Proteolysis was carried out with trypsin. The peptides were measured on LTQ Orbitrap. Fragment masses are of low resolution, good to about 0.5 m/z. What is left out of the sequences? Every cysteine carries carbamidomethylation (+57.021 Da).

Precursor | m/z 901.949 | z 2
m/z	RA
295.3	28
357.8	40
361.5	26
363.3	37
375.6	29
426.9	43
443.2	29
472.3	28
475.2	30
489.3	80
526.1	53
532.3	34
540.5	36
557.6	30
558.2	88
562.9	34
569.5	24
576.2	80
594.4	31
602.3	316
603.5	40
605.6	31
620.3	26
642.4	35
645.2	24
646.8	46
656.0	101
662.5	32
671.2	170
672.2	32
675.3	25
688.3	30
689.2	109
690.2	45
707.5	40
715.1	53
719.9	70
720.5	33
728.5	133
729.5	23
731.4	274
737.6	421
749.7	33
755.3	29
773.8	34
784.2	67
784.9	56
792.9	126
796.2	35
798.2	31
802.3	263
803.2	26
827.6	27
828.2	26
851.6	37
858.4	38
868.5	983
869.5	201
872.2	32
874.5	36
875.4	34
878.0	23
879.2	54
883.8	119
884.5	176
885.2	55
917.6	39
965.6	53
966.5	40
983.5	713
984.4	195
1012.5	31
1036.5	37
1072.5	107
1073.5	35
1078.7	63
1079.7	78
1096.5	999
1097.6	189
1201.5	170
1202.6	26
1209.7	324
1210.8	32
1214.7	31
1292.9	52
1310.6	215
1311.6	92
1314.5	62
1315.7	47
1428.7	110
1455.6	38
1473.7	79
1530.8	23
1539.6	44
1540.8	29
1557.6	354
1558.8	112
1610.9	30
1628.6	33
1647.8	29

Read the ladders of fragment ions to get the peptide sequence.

The neutral mass calculated from the precursor m/z 901.949 and charge 2+ is 1801.883 Da.

From the C-terminus, the y series, with water plus one proton (19.018) as its origin:
y 489.3: +470.3 = a gap, not read here
y 602.3: +113.0 = L/I
y 731.4: +129.1 = E
y 868.5: +137.1 = H
y 983.5: +115.0 = D
y 1096.5: +113.0 = L/I
y 1209.7: +113.2 = L/I
y 1310.6: +100.9 = T
y 1473.7: +163.1 = Y
From: last y ion; to: whole peptide (MH+); difference: 329.2 = a gap, not read here

Reading from the N-terminal end, the b series starts at a proton (1.007):
b 594.4: +593.4 = a gap, not read here
b 1072.5: +478.1 = a gap, not read here
b 1201.5: +129.0 = E
b 1428.7: +227.2 = maybe A + R, or K/Q + V, or L/I + N; order not shown
b 1557.6: +128.9 = E
From the last b ion up to MH+ less water: 227.3 = maybe A + R, or K/Q + V, or L/I + N; order not shown

b 1428.7 plus y 489.3 differs from the neutral mass plus two protons by 114.1 = N

These singly charged ions give only part of the sequence: {329.2}YTLLDHELNE{227.3}. Read L as L or I.

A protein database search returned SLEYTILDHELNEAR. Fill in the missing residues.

- SLE: calculated 329.159, observed 329.2
- AR: calculated 227.138, observed 227.3
Its calculated mass is 1801.885 Da, and the precursor gives 1801.883.

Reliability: secure, 99%
Fragment matches: 489.3: y4; 602.3: y5 +L; 731.4: y6 +E; 868.5: y7 +H; 983.5: y8 +D; 1096.5: y9 +L; 1209.7: y10 +I; 1310.6: y11 +T; 656.0: y11(2+); 1473.7: y12 +Y; 737.6: y12(2+); 594.4: b5; 1072.5: b9; 1201.5: b10 +E; 1428.7: b12 +LN; 1557.6: b13 +E; 728.5: y12-H2O(2+); 792.9: y13-H2O(2+); 475.2: b4-H2O; 576.2: b5-H2O; 603.5: y5+i; 869.5: y7+i; 984.4: y8+i; 1073.5: b9+i; 1097.6: y9+i; 1202.6: b10+i; 1210.8: y10+i; 1311.6: y11+i; 1558.8: b13+i